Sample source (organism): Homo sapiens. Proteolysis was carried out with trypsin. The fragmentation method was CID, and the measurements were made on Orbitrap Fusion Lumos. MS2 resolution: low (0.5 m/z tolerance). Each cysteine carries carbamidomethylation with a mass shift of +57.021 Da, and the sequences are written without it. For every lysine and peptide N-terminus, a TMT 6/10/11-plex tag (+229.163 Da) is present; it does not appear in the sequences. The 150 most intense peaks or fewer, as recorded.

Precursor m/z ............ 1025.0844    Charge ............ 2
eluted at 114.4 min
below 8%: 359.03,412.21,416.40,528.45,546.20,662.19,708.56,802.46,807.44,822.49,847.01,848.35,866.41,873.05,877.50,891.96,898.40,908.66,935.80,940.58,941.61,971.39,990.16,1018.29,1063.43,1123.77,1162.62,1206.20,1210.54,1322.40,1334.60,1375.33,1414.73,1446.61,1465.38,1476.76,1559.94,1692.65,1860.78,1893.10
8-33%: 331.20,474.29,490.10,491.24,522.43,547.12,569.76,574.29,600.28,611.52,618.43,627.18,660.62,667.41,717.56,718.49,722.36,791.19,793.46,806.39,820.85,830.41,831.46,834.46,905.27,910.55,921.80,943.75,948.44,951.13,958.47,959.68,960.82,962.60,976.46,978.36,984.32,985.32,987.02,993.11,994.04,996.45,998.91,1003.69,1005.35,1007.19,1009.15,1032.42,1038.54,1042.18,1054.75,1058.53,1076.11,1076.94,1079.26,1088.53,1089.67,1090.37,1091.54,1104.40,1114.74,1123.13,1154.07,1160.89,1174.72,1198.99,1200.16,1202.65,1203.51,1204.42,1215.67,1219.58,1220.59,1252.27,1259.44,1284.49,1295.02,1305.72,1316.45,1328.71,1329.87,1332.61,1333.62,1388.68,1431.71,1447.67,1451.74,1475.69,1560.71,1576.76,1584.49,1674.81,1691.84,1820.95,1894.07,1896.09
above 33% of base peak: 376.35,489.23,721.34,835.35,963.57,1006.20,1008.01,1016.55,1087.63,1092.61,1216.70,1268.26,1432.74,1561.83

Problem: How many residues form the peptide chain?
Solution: Residues: 13.

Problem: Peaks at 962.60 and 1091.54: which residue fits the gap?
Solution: The two peaks differ by 128.94; this matches glutamate (E), residue mass 129.04.

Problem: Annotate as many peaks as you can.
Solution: 376.35 -> y1, 489.23 -> y2, 618.43 -> y3, 717.56 -> y4, 830.41 -> y5, 958.47 -> y6, 1087.63 -> y7, 1215.67 -> y8, 1328.71 -> y9, 1475.69 -> y10, 1576.76 -> y11, 574.29 -> b3, 721.34 -> b4, 834.46 -> b5, 962.60 -> b6, 1091.54 -> b7, 1219.58 -> b8, 1332.61 -> b9, 1431.71 -> b10, 1560.71 -> b11, 940.58 -> y6-H2O, 1559.94 -> y11-NH3, 1202.65 -> b8-NH3, 1414.73 -> b10-NH3, 331.20 -> a1, 546.20 -> a3, 806.39 -> a5, 1016.55 -> parent-H2O^2+, 722.36 -> b4 isotope, 1088.53 -> y7 isotope, 1203.51 -> b8-NH3 isotope, 1220.59 -> b8 isotope, 1329.87 -> y9 isotope, 1476.76 -> y10 isotope

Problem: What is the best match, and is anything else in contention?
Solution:
* ENTFLQEQLVELK [99%]